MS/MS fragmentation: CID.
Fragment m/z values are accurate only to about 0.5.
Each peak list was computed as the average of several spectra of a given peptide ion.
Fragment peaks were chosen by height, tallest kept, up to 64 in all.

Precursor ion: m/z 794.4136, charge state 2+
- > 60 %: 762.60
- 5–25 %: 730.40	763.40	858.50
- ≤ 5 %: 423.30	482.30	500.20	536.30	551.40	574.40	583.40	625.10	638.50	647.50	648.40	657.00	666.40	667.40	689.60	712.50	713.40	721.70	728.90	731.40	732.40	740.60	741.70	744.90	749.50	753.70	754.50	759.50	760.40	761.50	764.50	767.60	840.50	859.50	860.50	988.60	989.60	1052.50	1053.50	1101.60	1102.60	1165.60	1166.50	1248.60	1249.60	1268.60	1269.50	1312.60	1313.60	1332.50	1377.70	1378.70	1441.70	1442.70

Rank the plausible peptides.
* RVPETM[+15.9949]PPQLFEK: high, 99%

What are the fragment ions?
y3 = 423.30; b4 = 482.30; b5 = 583.40; b11²⁺ = 657.00; b6 = 730.40; b6 13C = 731.40; y7 = 858.50; y7 13C = 859.50; y8-NH3 = 988.60; y8-NH3 13C = 989.60; b9 = 1052.50; b9 13C = 1053.50; b10 = 1165.60; b10 13C = 1166.50; b11 = 1312.60; b11 13C = 1313.60; b12 = 1441.70; b12 13C = 1442.70

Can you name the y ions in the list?
y3 and y7.